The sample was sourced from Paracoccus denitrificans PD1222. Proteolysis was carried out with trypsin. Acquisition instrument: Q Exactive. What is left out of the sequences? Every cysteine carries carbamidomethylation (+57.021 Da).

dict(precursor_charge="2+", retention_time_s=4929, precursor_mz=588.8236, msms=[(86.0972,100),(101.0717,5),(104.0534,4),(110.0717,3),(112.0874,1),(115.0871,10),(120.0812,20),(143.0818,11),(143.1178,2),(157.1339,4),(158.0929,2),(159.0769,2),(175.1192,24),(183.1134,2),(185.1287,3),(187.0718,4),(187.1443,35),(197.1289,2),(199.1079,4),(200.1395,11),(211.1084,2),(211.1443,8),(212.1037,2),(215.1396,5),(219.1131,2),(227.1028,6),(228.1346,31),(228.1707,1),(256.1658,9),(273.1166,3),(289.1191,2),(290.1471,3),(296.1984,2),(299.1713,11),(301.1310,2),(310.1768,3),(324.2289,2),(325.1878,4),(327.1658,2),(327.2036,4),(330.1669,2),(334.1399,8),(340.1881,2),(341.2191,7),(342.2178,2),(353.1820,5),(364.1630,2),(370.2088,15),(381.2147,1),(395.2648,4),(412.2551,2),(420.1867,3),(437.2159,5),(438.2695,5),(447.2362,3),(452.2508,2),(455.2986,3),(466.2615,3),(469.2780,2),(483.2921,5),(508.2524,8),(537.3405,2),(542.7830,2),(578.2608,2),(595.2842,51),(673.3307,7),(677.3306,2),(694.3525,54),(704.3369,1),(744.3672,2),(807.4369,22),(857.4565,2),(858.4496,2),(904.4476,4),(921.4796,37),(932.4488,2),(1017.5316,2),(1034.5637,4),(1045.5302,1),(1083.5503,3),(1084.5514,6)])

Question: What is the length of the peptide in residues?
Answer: A total of 11 residues.

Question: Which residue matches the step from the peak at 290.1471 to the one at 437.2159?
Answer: Difference 147.0688, in line with phenylalanine (F) (residue mass 147.0684).

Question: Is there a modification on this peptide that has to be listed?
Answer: Negative.

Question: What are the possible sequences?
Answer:
1) AAINLVSAFDR (confidence 99%)

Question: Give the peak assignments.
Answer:
y1	175.1192
y2	290.1471
y3	437.2159
y4	508.2524
y5	595.2842
y6	694.3525
y7	807.4369
y8	921.4796
y9	1034.5637
b2	143.0818
b3	256.1658
b4	370.2088
b5	483.2921
y1-NH3	158.0929
y2-NH3	273.1166
y3-NH3	420.1867
y5-NH3	578.2608
y6-NH3	677.3306
y8-NH3	904.4476
y9-NH3	1017.5316
b4-NH3	353.1820
b5-NH3	466.2615
a2	115.0871
a3	228.1707
a5	455.2986
int(AI-CO)	157.1339
int(SA)	159.0769
int(AI)	185.1287
int(IN-CO)	200.1395
int(AF)	219.1131
int(IN)	228.1346
int(AIN)	299.1713
int(NLV)	327.2036
int(AFD)	334.1399
int(INL)	341.2191
int(AINL)	412.2551
Imm-L/I	86.0972
Imm-R-NH3	112.0874
Imm-F	120.0812

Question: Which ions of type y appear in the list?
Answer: y1, y2, y3, y4, y5, y6, y7, y8 and y9.